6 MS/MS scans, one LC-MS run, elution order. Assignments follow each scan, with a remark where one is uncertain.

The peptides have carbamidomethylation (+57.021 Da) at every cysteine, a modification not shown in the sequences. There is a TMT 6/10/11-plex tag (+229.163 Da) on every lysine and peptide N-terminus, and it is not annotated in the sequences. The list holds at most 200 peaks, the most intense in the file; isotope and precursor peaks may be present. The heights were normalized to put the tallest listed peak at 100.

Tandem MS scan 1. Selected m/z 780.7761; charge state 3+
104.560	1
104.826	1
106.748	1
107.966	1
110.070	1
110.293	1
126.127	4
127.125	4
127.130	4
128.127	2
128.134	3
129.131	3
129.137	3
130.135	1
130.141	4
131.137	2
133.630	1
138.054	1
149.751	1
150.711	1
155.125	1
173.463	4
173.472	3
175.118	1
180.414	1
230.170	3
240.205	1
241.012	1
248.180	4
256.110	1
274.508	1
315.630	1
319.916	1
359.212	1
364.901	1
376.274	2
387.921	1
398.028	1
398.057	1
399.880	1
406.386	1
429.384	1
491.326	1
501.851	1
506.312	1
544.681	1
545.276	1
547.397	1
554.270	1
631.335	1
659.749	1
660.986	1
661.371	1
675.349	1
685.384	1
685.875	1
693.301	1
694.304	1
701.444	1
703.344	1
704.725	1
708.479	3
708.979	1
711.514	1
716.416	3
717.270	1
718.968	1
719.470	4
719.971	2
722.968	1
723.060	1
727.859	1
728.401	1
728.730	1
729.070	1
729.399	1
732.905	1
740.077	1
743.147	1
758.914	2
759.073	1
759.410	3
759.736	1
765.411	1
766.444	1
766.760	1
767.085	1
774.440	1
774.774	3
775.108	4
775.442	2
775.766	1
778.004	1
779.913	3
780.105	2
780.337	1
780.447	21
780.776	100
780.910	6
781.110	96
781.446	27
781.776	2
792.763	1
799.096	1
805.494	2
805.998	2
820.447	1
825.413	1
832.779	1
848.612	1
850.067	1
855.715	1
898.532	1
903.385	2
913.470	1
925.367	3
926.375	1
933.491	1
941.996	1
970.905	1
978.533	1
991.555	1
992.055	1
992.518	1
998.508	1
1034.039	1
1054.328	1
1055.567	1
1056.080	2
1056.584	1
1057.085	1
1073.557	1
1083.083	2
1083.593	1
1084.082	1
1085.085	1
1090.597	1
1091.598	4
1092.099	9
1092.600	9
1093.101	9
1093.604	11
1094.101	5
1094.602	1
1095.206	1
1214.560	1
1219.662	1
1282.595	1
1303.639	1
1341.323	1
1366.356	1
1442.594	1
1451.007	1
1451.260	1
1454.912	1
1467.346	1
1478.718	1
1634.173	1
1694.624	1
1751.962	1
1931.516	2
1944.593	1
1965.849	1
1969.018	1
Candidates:
1. EGEGEGDKKPEVK, carrying a sodium ion in place of a proton (+21.982 Da) at an undetermined site [possible, 40%]
Peak identities: 780.776: precursor+++, 781.110: precursor+++ isotope, 781.446: precursor+++ 2nd isotope, 127.125: tag reporter, 775.108: precursor-H2O+++ isotope, 126.127: tag reporter, 130.141: tag reporter, 127.130: tag reporter, 230.170: tag ion, 774.774: precursor-H2O+++, 129.131: tag reporter, 128.134: tag reporter, 129.137: tag reporter, 925.367: b7, 708.479: y6++, 131.137: tag reporter, 128.127: tag reporter, 775.442: precursor-H2O+++ 2nd isotope, 805.998: y8++ isotope, 805.494: y8++, 781.776: precursor+++ 3rd isotope, 376.274: y1, 926.375: b7 isotope, 708.979: y6++ isotope, 898.532: y10++, 661.371: y12+++, 933.491: b11++, 820.447: b9++, 545.276: b3, 701.444: y4, 992.055: y12++ isotope, 991.555: y12++, 359.212: b1, 130.135: tag reporter

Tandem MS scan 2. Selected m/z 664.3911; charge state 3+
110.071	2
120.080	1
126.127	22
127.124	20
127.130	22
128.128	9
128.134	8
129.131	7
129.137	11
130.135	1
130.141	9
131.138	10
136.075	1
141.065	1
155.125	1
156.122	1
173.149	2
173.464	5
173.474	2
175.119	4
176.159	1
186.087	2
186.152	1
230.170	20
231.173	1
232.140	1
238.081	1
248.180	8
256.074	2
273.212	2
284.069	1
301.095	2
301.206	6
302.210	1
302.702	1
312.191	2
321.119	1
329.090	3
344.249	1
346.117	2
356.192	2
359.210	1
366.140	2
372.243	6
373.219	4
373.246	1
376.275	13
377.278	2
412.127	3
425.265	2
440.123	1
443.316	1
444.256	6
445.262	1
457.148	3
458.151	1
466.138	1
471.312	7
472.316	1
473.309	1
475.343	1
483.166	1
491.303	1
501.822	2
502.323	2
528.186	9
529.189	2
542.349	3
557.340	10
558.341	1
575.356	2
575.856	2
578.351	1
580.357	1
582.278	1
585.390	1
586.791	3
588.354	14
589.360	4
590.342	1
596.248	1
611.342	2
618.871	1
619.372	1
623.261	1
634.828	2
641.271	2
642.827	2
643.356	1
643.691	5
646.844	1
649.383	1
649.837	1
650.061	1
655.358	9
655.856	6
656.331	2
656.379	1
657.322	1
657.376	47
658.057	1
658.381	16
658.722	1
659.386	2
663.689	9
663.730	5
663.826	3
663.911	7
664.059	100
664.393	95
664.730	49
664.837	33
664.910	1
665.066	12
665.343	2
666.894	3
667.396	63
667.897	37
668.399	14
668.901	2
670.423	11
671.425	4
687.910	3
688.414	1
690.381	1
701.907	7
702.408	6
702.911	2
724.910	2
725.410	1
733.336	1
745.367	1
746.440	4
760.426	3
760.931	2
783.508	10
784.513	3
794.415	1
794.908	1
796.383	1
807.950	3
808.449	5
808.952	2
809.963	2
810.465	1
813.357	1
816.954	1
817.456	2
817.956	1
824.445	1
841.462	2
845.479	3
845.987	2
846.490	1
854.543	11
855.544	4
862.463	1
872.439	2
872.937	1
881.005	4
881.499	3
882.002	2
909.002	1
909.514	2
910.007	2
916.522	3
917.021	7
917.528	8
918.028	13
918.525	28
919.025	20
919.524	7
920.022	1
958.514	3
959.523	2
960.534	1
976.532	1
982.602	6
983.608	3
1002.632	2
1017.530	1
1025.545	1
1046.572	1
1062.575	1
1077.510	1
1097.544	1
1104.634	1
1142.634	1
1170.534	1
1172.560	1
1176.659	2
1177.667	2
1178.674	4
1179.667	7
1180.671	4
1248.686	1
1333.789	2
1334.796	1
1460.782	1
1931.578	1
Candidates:
1. AAVADPSFGKPDK isolated at M+1 [confident, 99%]
Peak identities: 664.059: precursor+++, 664.393: precursor+++ isotope, 667.396: y8++, 664.730: precursor+++ 2nd isotope, 657.376: b5, 667.897: y8++ isotope, 126.127: tag reporter, 127.130: tag reporter, 230.170: tag ion, 127.124: tag reporter, 658.381: b5 isotope, 588.354: y3, 668.399: y8++ 2nd isotope, 376.275: y1, 665.066: precursor+++ 3rd isotope, 129.137: tag reporter, 131.138: tag reporter, 128.128: tag reporter, 130.141: tag reporter, 128.134: tag reporter, 129.131: tag reporter, 701.907: b10++, 471.312: b3, 372.243: b2, 301.206: b1, 702.408: b10++ isotope, 808.449: b12++ isotope, 746.440: internal PSFGK, 589.360: y3 isotope, 542.349: b4, 807.950: b12++, 845.479: y12++, 760.426: y10++, 273.212: a1, 659.386: b5 2nd isotope, 377.278: y1 isotope, 575.356: y6++, 1333.789: y8, 501.822: y5++, 845.987: y12++ isotope, 1002.632: y5, 724.910: y9++, 809.963: y11++, 760.931: y10++ isotope, 668.901: y8++ 3rd isotope, 702.911: b10++ 2nd isotope, 841.462: b7, 808.952: b12++ 2nd isotope, 575.856: y6++ isotope, 502.323: y5++ isotope, 725.410: y9++ isotope, 473.309: y4++, 649.383: internal SFGK, 619.372: y7++ isotope, 231.173: tag ion isotope, 120.080: imm F, 302.210: b1 isotope, 443.316: a3, 810.465: y11++ isotope, 658.057: precursor-H2O+++, 491.303: y2, 618.871: y7++, 1334.796: y8 isotope, 373.246: b2 isotope, 344.249: a2, 472.316: b3 isotope, 130.135: tag reporter, 846.490: y12++ 2nd isotope

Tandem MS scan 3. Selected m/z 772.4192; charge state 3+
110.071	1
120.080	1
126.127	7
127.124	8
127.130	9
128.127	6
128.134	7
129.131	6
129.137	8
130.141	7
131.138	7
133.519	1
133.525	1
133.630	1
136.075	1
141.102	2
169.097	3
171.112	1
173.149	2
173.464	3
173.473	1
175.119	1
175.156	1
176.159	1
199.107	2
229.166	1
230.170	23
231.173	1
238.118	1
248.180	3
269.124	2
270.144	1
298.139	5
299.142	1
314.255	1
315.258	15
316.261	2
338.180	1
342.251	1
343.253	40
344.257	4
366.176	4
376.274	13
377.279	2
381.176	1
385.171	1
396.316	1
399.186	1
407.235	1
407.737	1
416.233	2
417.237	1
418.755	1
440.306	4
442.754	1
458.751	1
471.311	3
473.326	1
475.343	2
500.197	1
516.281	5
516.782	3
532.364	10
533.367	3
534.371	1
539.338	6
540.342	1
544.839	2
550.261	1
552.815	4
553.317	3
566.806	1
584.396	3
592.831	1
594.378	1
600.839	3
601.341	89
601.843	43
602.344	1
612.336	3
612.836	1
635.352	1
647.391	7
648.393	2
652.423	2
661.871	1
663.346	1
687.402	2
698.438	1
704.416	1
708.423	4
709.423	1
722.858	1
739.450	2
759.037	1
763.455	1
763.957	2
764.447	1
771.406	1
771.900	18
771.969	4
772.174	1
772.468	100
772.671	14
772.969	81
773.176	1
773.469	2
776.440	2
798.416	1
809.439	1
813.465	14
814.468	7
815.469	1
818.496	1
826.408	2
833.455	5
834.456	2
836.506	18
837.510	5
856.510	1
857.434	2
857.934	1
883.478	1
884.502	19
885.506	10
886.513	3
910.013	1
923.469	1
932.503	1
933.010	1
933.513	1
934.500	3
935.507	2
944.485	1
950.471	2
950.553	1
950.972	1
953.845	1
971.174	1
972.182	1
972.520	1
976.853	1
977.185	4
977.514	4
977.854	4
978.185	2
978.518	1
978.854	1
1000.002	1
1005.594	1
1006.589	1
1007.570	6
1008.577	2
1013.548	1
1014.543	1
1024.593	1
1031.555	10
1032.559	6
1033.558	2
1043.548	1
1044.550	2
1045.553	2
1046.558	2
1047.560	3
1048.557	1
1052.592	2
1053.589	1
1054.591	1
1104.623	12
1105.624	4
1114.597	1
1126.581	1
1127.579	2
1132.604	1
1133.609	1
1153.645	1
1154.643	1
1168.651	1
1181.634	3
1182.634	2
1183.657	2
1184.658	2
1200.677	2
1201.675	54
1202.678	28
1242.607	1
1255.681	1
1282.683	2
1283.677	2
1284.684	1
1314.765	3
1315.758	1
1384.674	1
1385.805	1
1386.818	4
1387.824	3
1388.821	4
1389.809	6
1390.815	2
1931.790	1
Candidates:
1. LQLNDAPAETPTGEN[+0.9840]GVK isolated at M+2 [probable, 90%]
Peak identities: 343.253: b1, 230.170: tag ion, 884.502: b6, 315.258: a1, 813.465: b5, 376.274: y1, 1031.555: y8, 885.506: b6 isotope, 532.364: y3, 127.130: tag reporter, 127.124: tag reporter, 129.137: tag reporter, 126.127: tag reporter, 130.141: tag reporter, 131.138: tag reporter, 647.391: y4, 128.134: tag reporter, 814.468: b5 isotope, 128.127: tag reporter, 1032.559: y8 isotope, 129.131: tag reporter, 298.139: internal PAE, 833.455: y6, 516.281: y8++, 344.257: b1 isotope, 1181.634: b9, 471.311: b2, 516.782: y8++ isotope, 533.367: y3 isotope, 934.500: y7, 584.396: b3, 886.513: b6 2nd isotope, 1182.634: b9 isotope, 1282.683: b10, 1283.677: b10 isotope, 1052.592: b8, 834.456: y6 isotope, 377.279: y1 isotope, 475.343: y2, 648.393: y4 isotope, 935.507: y7 isotope, 776.440: y5, 316.261: a1 isotope, 1033.558: y8 2nd isotope, 698.438: b4, 815.469: b5 2nd isotope, 1132.604: y9, 399.186: internal PAET, 1053.589: b8 isotope, 231.173: tag ion isotope, 385.171: internal PTGE, 1013.548: y8-H2O, 500.197: internal PTGEN[+0.9840], 1014.543: y8-H2O isotope, 856.510: a6, 566.806: y9++, 1024.593: a8, 1133.609: y9 isotope, 1154.643: a9 isotope, 1114.597: y9-H2O, 1284.684: b10 2nd isotope, 1054.591: b8 2nd isotope, 534.371: y3 2nd isotope, 299.142: internal PAE isotope, 458.751: y7-H2O++, 1153.645: a9

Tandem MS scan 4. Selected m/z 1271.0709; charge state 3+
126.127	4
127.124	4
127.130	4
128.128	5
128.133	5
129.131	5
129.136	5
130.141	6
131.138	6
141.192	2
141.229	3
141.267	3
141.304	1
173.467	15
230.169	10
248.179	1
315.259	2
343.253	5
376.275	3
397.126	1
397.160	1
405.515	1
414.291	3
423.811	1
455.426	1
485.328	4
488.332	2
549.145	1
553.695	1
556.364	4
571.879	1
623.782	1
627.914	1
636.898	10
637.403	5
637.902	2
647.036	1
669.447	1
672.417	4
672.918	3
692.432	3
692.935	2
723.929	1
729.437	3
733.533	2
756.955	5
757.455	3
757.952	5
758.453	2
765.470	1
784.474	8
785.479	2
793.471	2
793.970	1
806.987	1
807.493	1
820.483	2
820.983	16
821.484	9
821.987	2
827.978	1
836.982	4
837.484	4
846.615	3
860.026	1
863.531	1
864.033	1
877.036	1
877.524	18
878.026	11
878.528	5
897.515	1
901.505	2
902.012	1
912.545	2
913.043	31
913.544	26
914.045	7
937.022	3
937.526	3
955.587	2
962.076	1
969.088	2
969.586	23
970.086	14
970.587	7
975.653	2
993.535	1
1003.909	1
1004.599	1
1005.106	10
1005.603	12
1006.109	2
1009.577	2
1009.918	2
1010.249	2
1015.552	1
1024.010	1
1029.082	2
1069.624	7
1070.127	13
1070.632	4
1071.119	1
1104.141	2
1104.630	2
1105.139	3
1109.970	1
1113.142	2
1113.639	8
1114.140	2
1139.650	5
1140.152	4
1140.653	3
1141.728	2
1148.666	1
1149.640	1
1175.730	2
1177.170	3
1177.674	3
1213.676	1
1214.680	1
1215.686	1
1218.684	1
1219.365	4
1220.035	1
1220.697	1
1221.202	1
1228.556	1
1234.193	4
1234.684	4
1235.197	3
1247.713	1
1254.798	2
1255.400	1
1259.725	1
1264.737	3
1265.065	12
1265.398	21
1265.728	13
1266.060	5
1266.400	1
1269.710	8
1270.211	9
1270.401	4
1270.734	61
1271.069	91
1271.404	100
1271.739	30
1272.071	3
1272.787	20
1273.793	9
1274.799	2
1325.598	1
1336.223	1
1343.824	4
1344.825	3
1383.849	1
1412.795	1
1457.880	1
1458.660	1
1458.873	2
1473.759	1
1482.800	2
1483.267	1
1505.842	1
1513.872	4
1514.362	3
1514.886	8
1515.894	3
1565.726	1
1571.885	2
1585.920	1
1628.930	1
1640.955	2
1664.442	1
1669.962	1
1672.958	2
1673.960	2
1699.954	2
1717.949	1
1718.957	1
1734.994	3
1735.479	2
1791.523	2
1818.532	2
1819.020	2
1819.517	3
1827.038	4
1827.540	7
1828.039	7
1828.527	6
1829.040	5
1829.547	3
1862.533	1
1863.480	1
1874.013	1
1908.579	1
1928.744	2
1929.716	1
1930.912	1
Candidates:
1. IAAAIDKLEEQIAIAESAGNAPAEELKK isolated at M+1 [confident, 99%]
Peak identities: 1271.404: precursor+++ 2nd isotope, 1271.069: precursor+++ isotope, 1270.734: precursor+++, 913.043: b13++, 1271.739: precursor+++ 3rd isotope, 913.544: b13++ isotope, 969.586: b14++, 1265.398: precursor-NH3+++ isotope, 1272.787: y7, 877.524: b12++, 820.983: b11++, 970.086: b14++ isotope, 1070.127: b16++ isotope, 1265.728: precursor-NH3+++ 2nd isotope, 1265.065: precursor-NH3+++, 1005.603: b15++ isotope, 878.026: b12++ isotope, 1005.106: b15++, 636.898: y7++, 230.169: tag ion, 821.484: b11++ isotope, 1273.793: y7 isotope, 1514.886: y10, 784.474: b6, 1113.639: b17++ isotope, 914.045: b13++ 2nd isotope, 970.587: b14++ 2nd isotope, 1069.624: b16++, 130.141: tag reporter, 131.138: tag reporter, 757.952: y10++, 129.136: tag reporter, 129.131: tag reporter, 128.128: tag reporter, 1139.650: b18-H2O++, 878.528: b12++ 2nd isotope, 128.133: tag reporter, 343.253: b1, 1266.060: precursor-NH3+++ 3rd isotope, 756.955: b10++, 637.403: y7++ isotope, 1234.193: b20++, 1140.152: b18-H2O++ isotope, 127.130: tag reporter, 1234.684: b20++ isotope, 126.127: tag reporter, 1070.632: b16++ 2nd isotope, 1343.824: y8, 836.982: y12++, 672.417: y8++, 1513.872: y22++, 127.124: tag reporter, 556.364: b4, 485.328: b3, 837.484: y12++ isotope, 846.615: y3, 1140.653: b18-H2O++ 2nd isotope, 1514.362: y22++ isotope, 1515.894: y10 isotope, 414.291: b2, 729.437: y9++, 1177.674: b19++ isotope, 672.918: y8++ isotope, 376.275: y1, 937.022: y14++, 937.526: y14++ isotope, 1177.170: b19++, 757.455: b10++ isotope, 1264.737: precursor-H2O+++, 692.432: b9++, 1344.825: y8 isotope, 1006.109: b15++ 2nd isotope, 1672.958: y12, 793.471: y11++, 821.987: b11++ 2nd isotope, 733.533: y2, 637.902: y7++ 2nd isotope, 1114.140: b17++ 2nd isotope, 315.259: a1, 785.479: b6 isotope, 692.935: b9++ isotope, 1673.960: y12 isotope, 1113.142: b17++, 488.332: y4++, 901.505: y13++, 758.453: y10++ isotope, 1141.728: b7, 1175.730: y6, 975.653: y4, 1274.799: y7 2nd isotope, 1640.955: b11, 1482.800: b25++, 1029.082: y16++, 1458.873: y9 isotope, 1104.141: b17-H2O++, 827.978: y12-H2O++, 1585.920: y11, 793.970: y11++ isotope, 669.447: b5, 1148.666: b18++, 1457.880: y9, 1383.849: b9, 902.012: y13++ isotope, 627.914: b8++, 423.811: y3++, 897.515: internal PAEELK

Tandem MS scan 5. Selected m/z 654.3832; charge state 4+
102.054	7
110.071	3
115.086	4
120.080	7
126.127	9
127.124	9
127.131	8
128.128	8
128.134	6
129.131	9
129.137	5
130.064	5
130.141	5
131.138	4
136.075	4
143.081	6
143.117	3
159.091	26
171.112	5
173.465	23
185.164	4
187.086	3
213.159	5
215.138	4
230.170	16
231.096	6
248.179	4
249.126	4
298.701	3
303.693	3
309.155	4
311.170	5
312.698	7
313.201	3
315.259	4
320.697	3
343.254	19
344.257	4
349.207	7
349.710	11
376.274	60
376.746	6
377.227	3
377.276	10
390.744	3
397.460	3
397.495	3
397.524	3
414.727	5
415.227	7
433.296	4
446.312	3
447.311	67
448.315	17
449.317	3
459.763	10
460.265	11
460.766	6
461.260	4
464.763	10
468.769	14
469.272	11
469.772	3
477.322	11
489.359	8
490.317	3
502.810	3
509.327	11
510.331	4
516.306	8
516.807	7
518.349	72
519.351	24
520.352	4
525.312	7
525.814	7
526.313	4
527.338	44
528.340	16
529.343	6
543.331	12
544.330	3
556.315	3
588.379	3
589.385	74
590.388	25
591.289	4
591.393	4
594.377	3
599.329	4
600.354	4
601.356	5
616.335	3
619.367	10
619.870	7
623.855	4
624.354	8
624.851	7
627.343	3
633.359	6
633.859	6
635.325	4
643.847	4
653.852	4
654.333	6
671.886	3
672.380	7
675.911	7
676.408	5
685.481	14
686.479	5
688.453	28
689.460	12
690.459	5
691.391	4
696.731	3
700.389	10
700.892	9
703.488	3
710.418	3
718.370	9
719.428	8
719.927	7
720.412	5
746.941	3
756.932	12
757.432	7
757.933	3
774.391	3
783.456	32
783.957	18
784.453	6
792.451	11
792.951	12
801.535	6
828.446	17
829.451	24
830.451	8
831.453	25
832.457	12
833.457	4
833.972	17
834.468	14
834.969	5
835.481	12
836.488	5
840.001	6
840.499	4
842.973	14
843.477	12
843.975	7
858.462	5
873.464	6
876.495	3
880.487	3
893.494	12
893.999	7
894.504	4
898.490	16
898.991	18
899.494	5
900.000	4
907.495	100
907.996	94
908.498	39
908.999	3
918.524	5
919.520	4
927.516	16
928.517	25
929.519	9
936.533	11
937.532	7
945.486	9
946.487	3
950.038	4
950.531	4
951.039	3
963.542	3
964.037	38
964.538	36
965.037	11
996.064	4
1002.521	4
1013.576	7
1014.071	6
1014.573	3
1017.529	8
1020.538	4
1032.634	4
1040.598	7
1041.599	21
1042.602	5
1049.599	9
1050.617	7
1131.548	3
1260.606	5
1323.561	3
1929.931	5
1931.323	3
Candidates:
1. LPSPPNTLQSLLATEIVAAAK with a sodium ion in place of a proton (+21.982 Da); the site is not settled [probable, 90%]
Peak identities: 589.385: y4, 518.349: y3, 447.311: y2, 376.274: y1, 527.338: b3, 783.456: y13++, 688.453: y5, 590.388: y4 isotope, 519.351: y3 isotope, 343.254: b1, 783.957: y13++ isotope, 448.315: y2 isotope, 528.340: b3 isotope, 230.170: tag ion, 835.481: b6, 689.460: y5 isotope, 509.327: b3-H2O, 936.533: b7, 619.367: y10++, 377.276: y1 isotope, 127.124: tag reporter, 129.131: tag reporter, 126.127: tag reporter, 128.128: tag reporter, 127.131: tag reporter, 719.428: y12++, 719.927: y12++ isotope, 619.870: y10++ isotope, 937.532: b7 isotope, 675.911: y11++, 801.535: y6, 840.001: y14++, 784.453: y13++ 2nd isotope, 529.343: b3 2nd isotope, 128.134: tag reporter, 918.524: b7-H2O, 129.137: tag reporter, 676.408: y11++ isotope, 690.459: y5 2nd isotope, 836.488: b6 isotope, 130.141: tag reporter, 840.499: y14++ isotope, 131.138: tag reporter, 510.331: b3-H2O isotope, 309.155: internal PPN, 344.257: b1 isotope, 919.520: b7-H2O isotope, 996.064: y17++, 520.352: y3 2nd isotope, 315.259: a1, 591.393: y4 2nd isotope, 710.418: y12-H2O++, 449.317: y2 2nd isotope

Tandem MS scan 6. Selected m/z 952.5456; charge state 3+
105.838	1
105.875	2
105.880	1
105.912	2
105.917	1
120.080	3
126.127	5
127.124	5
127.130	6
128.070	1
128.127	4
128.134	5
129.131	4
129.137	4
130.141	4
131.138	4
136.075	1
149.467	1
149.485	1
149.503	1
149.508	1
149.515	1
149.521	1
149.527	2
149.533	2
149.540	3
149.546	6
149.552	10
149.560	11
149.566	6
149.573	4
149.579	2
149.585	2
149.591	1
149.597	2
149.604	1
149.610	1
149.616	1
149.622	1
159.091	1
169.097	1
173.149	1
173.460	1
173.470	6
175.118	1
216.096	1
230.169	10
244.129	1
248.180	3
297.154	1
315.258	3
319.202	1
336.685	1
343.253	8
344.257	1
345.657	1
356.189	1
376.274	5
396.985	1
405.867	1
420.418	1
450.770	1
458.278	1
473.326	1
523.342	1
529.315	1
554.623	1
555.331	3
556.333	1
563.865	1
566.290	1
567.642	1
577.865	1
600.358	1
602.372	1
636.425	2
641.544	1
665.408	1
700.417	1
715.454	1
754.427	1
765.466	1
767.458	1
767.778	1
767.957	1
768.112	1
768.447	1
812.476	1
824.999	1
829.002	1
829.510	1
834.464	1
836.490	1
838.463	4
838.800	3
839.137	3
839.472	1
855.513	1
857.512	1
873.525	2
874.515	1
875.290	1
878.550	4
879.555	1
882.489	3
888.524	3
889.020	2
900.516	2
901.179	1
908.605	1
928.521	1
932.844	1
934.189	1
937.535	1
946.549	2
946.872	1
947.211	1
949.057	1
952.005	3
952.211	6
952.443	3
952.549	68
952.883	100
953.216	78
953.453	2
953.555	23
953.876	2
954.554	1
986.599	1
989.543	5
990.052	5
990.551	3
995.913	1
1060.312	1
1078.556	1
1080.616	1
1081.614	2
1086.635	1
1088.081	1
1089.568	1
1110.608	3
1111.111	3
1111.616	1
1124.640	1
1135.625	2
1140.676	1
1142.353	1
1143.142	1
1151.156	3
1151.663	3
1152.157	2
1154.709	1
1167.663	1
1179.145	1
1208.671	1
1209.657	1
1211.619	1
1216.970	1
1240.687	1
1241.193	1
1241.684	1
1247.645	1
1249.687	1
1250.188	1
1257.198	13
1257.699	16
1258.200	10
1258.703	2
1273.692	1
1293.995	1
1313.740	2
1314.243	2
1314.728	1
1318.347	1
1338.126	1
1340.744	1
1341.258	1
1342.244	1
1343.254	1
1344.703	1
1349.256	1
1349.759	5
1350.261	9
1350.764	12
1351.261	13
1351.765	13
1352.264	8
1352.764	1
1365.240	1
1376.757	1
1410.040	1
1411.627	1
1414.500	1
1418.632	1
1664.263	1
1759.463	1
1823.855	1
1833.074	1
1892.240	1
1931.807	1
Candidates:
1. LPDEKLPFLLESDIELFK, carrying a sodium ion in place of a proton (+21.982 Da) at an undetermined site [probable, 90%]
Peak identities: 952.883: precursor+++ isotope, 953.216: precursor+++ 2nd isotope, 952.549: precursor+++, 953.555: precursor+++ 3rd isotope, 1257.699: y17++ isotope, 1257.198: y17++, 230.169: tag ion, 1258.200: y17++ 2nd isotope, 343.253: b1, 127.130: tag reporter, 990.052: b13++ isotope, 128.134: tag reporter, 126.127: tag reporter, 127.124: tag reporter, 989.543: b13++, 376.274: y1, 129.137: tag reporter, 128.127: tag reporter, 130.141: tag reporter, 838.463: y17+++, 131.138: tag reporter, 129.131: tag reporter, 878.550: y5, 1151.663: y15++ isotope, 1151.156: y15++, 990.551: b13++ 2nd isotope, 839.137: y17+++ 2nd isotope, 315.258: a1, 1111.111: b15++ isotope, 555.331: b3, 838.800: y17+++ isotope, 1110.608: b15++, 120.080: imm F, 888.524: b11++, 1258.703: y17++ 3rd isotope, 636.425: y3, 1152.157: y15++ 2nd isotope, 946.549: precursor-H2O+++, 889.020: b11++ isotope, 523.342: y2, 768.447: y15+++ 2nd isotope, 947.211: precursor-NH3+++ isotope, 767.778: y15+++, 1344.703: y9, 765.466: y4, 577.865: b6++, 344.257: b1 isotope, 839.472: y17+++ 3rd isotope, 1080.616: y7, 1154.709: b6, 946.872: precursor-NH3+++, 1208.671: y16++, 1111.616: b15++ 2nd isotope, 1240.687: b17++, 556.333: b3 isotope, 1241.684: b17++ 2nd isotope, 768.112: y15+++ isotope, 1086.635: y14++, 1241.193: b17++ isotope, 879.555: y5 isotope

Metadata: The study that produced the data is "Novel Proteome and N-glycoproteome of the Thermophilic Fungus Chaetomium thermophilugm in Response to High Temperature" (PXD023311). The sample is from Thermochaetoides thermophila. Experimental condition: strain: CGMCC 3.17990; material: mycelium; medium: CCM medium; time: 3 days growth; temperature: 30, 50 and 55 °C mixed in one TMT set; fraction: 6. The proteins underwent trypsin digestion. Recorded with HCD fragmentation (instrument: Q Exactive Plus).